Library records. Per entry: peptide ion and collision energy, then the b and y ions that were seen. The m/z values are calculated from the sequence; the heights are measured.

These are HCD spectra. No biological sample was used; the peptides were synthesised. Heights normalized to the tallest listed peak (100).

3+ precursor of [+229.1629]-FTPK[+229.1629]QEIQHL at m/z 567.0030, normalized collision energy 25
269.1608 33 y(2)
595.3527 17 b(6)++
651.8947 33 b(7)++
715.9240 100 b(8)++

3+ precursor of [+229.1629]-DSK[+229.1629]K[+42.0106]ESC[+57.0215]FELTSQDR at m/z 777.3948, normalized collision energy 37
175.1190 100 y(1)
290.1459 9 y(2)
345.1971 40 b(1)
395.2472 7 b(3)++
418.2045 5 y(3)
432.2292 7 b(2)
480.2999 15 b(4)++
505.2365 17 y(4)
544.8212 37 b(5)++
588.3373 12 b(6)++
606.2842 18 y(5)
668.3526 34 b(7)++
719.3682 29 y(6)
741.8868 20 b(8)++
806.4081 53 b(9)++
848.4108 12 y(7)
862.9501 8 b(10)++
913.4739 4 b(11)++
993.4937 14 y(14)++
995.4792 12 y(8)
1078.5327 11 b(14)++
1155.5099 6 y(9)
1242.5419 15 y(10)
1371.5845 6 y(11)
1541.6901 3 y(12)

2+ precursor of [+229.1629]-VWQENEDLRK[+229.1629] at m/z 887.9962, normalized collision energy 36
329.2386 48 b(1)
376.2757 31 y(1)
502.2903 3 y(6)++
515.3179 17 b(2)
532.3768 3 y(2)
643.3765 15 b(3)
645.4609 100 y(3)
700.3620 3 b(9)++
723.8806 11 y(9)++
760.4879 8 y(4)
772.4191 12 b(4)
886.4620 5 b(5)
889.5305 3 y(5)
1003.5734 11 y(6)
1015.5046 8 b(6)
1130.5316 62 b(7)
1132.6160 8 y(7)
1243.6156 10 b(8)
1260.6746 16 y(8)
1399.7168 3 b(9)
1446.7539 31 y(9)

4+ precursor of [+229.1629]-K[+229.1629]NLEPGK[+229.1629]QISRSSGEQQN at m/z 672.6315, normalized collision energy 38
133.0608 23 y(1)
261.1194 8 y(2)
294.2177 13 b(1)++
351.2392 23 b(2)++
407.7812 25 b(3)++
472.3025 100 b(4)++
485.6481 6 b(7)+++
520.8289 3 b(5)++
528.3343 10 b(8)+++
549.3396 2 b(6)++
566.0290 10 b(9)+++
587.4281 3 b(1)
595.0397 5 b(10)+++
647.0734 4 b(11)+++
701.4710 3 b(2)
705.0947 3 b(13)+++
724.1019 4 b(14)+++
767.1161 37 b(15)+++
809.8023 38 b(16)+++
824.4342 2 y(13)++
852.4885 8 b(17)+++
872.9606 19 y(14)++
937.4819 3 y(15)++
943.5977 13 b(4)
992.4391 2 y(9)
994.0239 2 y(16)++
1105.5232 2 y(10)
1150.1705 2 b(15)++

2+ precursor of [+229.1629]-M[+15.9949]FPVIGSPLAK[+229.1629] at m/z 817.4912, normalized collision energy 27
376.2757 52 y(1)
377.2056 73 b(1)
447.3128 29 y(2)
524.2740 100 b(2)
555.8578 7 y(9)++
621.3268 3 b(3)
629.3920 19 y(10)++
657.4497 64 y(4)
720.3952 25 b(4)
744.4817 20 y(5)
801.5032 91 y(6)
833.4792 39 b(5)
890.5007 10 b(6)
914.5872 30 y(7)
977.5328 15 b(7)
1013.6556 5 y(8)
1110.7084 68 y(9)
1187.6696 4 b(9)
1257.7769 20 y(10)

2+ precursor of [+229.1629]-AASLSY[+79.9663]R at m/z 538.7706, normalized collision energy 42
175.1190 100 y(1)
301.2073 35 b(1)
372.2444 30 b(2)
418.1486 9 y(2)
459.2765 64 b(3)
505.1806 11 y(3)
572.3605 44 b(4)
618.2647 12 y(4)
659.3926 40 b(5)
705.2968 16 y(5)
776.3339 26 y(6)

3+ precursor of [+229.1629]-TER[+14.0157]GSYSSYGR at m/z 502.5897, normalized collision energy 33
175.1190 50 y(1)
232.1404 16 y(2)
315.6923 30 b(3)++
395.2037 15 y(3)
460.2605 29 b(2)
482.2358 44 y(4)
512.7667 33 b(7)++
523.7543 32 y(9)++
556.2827 100 b(8)++
569.2678 90 y(5)
637.8144 69 b(9)++
666.3251 85 b(10)++
732.3311 33 y(6)
819.3632 18 y(7)
876.3846 30 y(8)

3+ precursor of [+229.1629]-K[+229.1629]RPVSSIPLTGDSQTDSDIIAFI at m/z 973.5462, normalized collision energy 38
132.1019 3 y(1)
279.1703 22 y(2)
372.2682 2 b(2)++
557.3608 12 b(6)++
587.4281 3 b(1)
613.9029 56 b(7)++
662.4293 9 b(8)++
718.9713 41 b(9)++
769.4952 29 b(10)++
798.0059 11 b(11)++
855.5193 80 b(12)++
899.0353 23 b(13)++
963.0646 23 b(14)++
1013.5885 6 b(15)++
1071.1019 17 b(16)++
1113.7145 2 b(6)
1114.6179 4 b(17)++
1172.1315 100 b(18)++
1226.7985 10 b(7)
1228.6735 9 b(19)++
1320.7341 2 b(21)++

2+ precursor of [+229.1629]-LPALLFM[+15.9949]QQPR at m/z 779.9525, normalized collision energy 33
175.1190 2 y(1)
272.1717 6 y(2)
343.2543 100 b(1)
400.2303 2 y(3)
440.3070 1 b(2)
511.3441 4 b(3)
528.2889 2 y(4)
608.8290 6 y(10)++
624.4282 7 b(4)
675.3243 1 y(5)
737.5123 9 b(5)
822.3927 4 y(6)
884.5807 4 b(6)
935.4767 3 y(7)
1031.6161 1 b(7)
1048.5608 2 y(8)
1216.6506 32 y(10)
1287.7333 2 b(9)

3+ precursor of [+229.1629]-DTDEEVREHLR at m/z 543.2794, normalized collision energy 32
175.1190 75 y(1)
288.2030 3 y(2)
345.1971 8 b(1)
355.7065 2 y(5)++
405.2407 100 y(6)++
425.2619 10 y(3)
446.2448 56 b(2)
469.7620 19 y(7)++
534.2833 78 y(8)++
537.7669 5 b(7)++
554.3045 9 y(4)
561.2718 95 b(3)
591.7968 1 y(9)++
602.2881 9 b(8)++
642.3206 14 y(10)++
670.8176 28 b(9)++
690.3144 18 b(4)
727.3597 27 b(10)++
819.3569 44 b(5)
918.4254 2 b(6)

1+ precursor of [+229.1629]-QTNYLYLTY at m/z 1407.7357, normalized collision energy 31
283.1288 1 y(2)
358.2288 19 b(1)
459.2765 12 b(2)
573.3194 38 b(3)
736.3827 82 b(4)
849.4668 100 b(5)
1012.5301 90 b(6)
1125.6141 37 b(7)
1226.6619 12 b(8)

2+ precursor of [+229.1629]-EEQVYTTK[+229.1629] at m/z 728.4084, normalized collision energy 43
359.2128 42 b(1)
376.2757 36 y(1)
477.3234 32 y(2)
488.2554 53 b(2)
578.3711 29 y(3)
616.3140 100 b(3)
715.3824 46 b(4)
741.4344 36 y(4)
840.5028 11 y(5)
878.4457 25 b(5)
979.4934 8 b(6)
1080.5410 3 b(7)
1097.6040 5 y(7)

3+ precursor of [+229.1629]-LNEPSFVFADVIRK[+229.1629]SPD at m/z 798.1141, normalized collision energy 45
231.0975 26 y(2)
318.1296 5 y(3)
343.2543 80 b(1)
416.2479 3 y(5)++
457.2972 89 b(2)
472.7899 4 y(6)++
522.3242 40 y(7)++
586.3398 100 b(3)
675.3875 20 y(4)
683.3926 10 b(4)
688.8904 3 y(10)++
738.4246 3 y(11)++
770.4246 50 b(5)
831.4886 5 y(5)
855.4749 4 y(13)++
859.4774 4 b(13)++
904.0012 9 y(14)++
917.4930 35 b(6)
944.5726 4 y(6)
1016.5614 17 b(7)
1043.6411 19 y(7)
1158.6680 4 y(8)
1163.6299 3 b(8)
1229.7051 6 y(9)
1349.6938 7 b(10)
1376.7736 9 y(10)
1475.8419 6 y(11)
1622.9104 2 y(12)
1806.9951 4 y(14)